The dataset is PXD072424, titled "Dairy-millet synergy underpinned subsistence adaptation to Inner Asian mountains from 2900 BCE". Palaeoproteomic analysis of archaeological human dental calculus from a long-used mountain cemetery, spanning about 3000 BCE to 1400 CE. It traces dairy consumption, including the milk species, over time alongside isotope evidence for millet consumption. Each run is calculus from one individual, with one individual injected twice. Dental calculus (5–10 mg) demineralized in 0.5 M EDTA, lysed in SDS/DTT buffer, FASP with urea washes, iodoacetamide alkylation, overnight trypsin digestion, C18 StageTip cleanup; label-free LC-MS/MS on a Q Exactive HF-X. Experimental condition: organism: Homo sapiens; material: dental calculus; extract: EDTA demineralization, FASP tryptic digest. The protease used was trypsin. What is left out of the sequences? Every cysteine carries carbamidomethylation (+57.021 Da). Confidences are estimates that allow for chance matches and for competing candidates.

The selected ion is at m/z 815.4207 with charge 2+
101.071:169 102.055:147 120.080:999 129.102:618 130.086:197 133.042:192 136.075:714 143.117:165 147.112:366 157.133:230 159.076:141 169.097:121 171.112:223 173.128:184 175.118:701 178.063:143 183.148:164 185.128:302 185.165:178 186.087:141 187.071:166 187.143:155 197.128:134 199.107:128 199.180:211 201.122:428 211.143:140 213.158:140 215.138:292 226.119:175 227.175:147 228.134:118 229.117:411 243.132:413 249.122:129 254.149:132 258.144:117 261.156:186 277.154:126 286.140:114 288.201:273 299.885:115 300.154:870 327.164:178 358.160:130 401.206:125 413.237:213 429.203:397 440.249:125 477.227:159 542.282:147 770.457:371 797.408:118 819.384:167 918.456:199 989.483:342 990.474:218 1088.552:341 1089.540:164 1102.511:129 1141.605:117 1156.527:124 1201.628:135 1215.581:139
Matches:
1. ADIEIVAVNDLTDNK, 99%
Modified residues: none
Elemental formula: C69H116N18O27
Error: +0.7 ppm
Bonds covered: 10 of 14
Observed mass: 1628.827 Da
Termini: one end was not made by the enzyme
Stretches of unproven order: A1-D2, N9-L11, T12-D13
Fragment ions: {"y(1)": 147.112, "y(2)": 261.156, "y(4)": 477.227, "y(7)": 819.384, "y(8)": 918.456, "y(9)": 989.483, "y(10)": 1088.552, "y(11)": 1201.628, "b(2)": 187.071, "b(3)": 300.154, "b(4)": 429.203, "b(5)": 542.282, "y(1)-18": 129.102, "y(1)-17": 130.086, "a(2)": 159.076, "internal DIE": 358.160, "internal EIVA": 413.237, "imm(E)": 102.055}